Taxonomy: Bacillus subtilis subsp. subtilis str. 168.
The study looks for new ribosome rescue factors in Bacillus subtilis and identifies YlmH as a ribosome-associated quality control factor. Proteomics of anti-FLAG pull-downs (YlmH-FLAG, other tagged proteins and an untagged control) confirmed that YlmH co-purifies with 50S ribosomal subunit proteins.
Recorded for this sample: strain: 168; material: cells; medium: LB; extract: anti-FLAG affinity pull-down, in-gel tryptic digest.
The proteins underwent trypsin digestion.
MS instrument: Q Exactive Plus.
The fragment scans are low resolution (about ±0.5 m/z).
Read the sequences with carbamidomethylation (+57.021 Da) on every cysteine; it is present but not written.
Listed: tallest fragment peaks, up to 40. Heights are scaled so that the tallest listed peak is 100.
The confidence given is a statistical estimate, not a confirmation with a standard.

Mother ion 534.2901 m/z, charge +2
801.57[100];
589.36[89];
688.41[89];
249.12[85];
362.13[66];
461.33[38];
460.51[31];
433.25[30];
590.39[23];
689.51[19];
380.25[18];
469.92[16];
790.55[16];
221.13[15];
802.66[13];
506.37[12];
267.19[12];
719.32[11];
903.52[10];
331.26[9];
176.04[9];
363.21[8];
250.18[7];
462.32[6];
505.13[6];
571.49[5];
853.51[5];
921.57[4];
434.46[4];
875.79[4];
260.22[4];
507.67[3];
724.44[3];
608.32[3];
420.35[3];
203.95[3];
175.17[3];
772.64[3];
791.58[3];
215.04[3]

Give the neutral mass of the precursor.
The expression (m/z − 1.00728) × 2 evaluates to 1066.566 Da.

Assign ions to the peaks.
y7 at 801.57; y5 at 589.36; y6 at 688.41; b2-18 at 249.12; b3-18 at 362.13; b4-18 or b8^2 at 461.33; y4 at 460.51; y6 iso1 at 689.51; b3 at 380.25; y8^2 at 469.92; b7-18 at 790.55; y7 iso1 at 802.66; b2 at 267.19; b6-18 at 719.32; b8-18 at 903.52; y3 at 331.26; b3-18 iso1 at 363.21; y5-18 at 571.49; y2 at 260.22; b5 at 608.32; b7-18 iso1 at 791.58

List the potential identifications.
EHLVEEALK (prob. 0.99)

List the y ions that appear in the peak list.
y2, y3, y4, y5, y6, y7 and y8.

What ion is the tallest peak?
The ion at m/z 801.57 is y7, corresponding to the last 7 residues (LVEEALK), charge 1+.